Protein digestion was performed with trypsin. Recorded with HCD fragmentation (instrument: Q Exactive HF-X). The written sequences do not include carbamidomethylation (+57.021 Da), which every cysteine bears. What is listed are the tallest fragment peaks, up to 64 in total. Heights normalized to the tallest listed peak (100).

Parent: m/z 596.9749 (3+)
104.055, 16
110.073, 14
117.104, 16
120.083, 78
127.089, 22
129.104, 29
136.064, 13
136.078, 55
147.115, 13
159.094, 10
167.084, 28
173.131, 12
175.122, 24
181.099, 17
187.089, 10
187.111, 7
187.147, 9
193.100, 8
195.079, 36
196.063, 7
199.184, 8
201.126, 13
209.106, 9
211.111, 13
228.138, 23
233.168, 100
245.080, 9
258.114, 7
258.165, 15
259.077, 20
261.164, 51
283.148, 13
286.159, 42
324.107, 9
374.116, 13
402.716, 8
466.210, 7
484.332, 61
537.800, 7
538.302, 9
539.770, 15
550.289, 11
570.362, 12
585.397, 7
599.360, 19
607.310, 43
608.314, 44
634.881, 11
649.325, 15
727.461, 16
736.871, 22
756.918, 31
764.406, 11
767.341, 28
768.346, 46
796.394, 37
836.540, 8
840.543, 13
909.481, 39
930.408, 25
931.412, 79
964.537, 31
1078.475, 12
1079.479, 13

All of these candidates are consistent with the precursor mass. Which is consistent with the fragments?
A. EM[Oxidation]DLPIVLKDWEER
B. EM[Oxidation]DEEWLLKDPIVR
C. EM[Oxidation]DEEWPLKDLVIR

B
How many b and y ions match? 2 for A, 7 for B and 3 for C.

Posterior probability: 99%
Peak labels:
imm(M) 104.055
imm(W) 159.094
y1 175.122
b2-H2O 259.077
y4 484.332
y9²⁺ 570.362
y5 599.360
y10²⁺ 634.881
y6 727.461
y12²⁺ 756.918
y7 840.543